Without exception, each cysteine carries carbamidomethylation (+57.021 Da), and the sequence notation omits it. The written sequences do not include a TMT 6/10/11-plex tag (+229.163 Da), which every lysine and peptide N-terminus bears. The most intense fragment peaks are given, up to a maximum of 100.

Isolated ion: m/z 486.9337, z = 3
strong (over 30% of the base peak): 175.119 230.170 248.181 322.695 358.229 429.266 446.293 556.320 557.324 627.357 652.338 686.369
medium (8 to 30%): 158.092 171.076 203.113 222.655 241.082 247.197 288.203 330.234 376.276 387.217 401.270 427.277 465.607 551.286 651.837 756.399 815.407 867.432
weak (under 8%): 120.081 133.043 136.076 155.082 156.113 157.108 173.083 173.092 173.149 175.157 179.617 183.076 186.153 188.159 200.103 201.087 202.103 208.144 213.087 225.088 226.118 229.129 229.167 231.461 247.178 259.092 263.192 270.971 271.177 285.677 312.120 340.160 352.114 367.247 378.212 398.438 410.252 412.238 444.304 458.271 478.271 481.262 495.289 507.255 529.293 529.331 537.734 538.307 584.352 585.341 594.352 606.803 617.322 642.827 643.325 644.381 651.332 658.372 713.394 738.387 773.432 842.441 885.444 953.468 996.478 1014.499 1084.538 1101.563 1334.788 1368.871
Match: QAQEEAERLR
Certainty: 99%
Mods: only the fixed ones | Formula: C57[13C]4H104N19[15N]O21 | Precursor mass error: +0.2 ppm | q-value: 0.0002 | From protein: Plectin (PLEC, Q15149) | Position in protein: 1628-1637 | Organism: Homo sapiens | Precursor neutral mass: 1457.779 Da
Peaks accounted for: 358.229 b1 | 175.119 y1 | 230.170 whole tag | 429.266 b2 | 557.324 b3 | 322.695 y5 2+ | 627.357 y5-NH3 | 686.369 b4 | 556.320 y4-NH3 | 387.217 y6 2+ | 815.407 b5 | 288.203 y2 | 756.399 y6-NH3 | 427.277 y3-NH3 | 551.286 y9 2+ | 222.655 y3 2+ | 241.082 EE-H2O internal | 330.234 a1 | 158.092 y1-NH3 | 401.270 a2 | 529.331 a3 | 183.076 EA-H2O internal | 658.372 a4 | 885.444 y7-NH3 | 157.108 y1-H2O | 444.304 y3 | 412.238 b2-NH3 | 271.177 y2-NH3 | 1101.563 y9 | 1084.538 y9-NH3 | 481.262 p-NH3 3+ | 644.381 y5 | 378.212 y6-H2O 2+ | 200.103 AQ internal | 259.092 EE internal | 507.255 y8-NH3 2+ | 773.432 y6 | 201.087 EA internal | 173.092 EA-CO internal

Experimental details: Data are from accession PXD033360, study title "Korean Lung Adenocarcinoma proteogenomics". The sample material stems from Homo sapiens. Conditions of this sample: material: lung tissue; clinical group: never-smoker lung adenocarcinoma without EGFR or ALK alteration; extract: tryptic peptides, high-pH reversed-phase fraction, global proteome; fraction: 3. For digestion, trypsin was used. The fragmentation method was HCD, and the measurements were made on Q Exactive.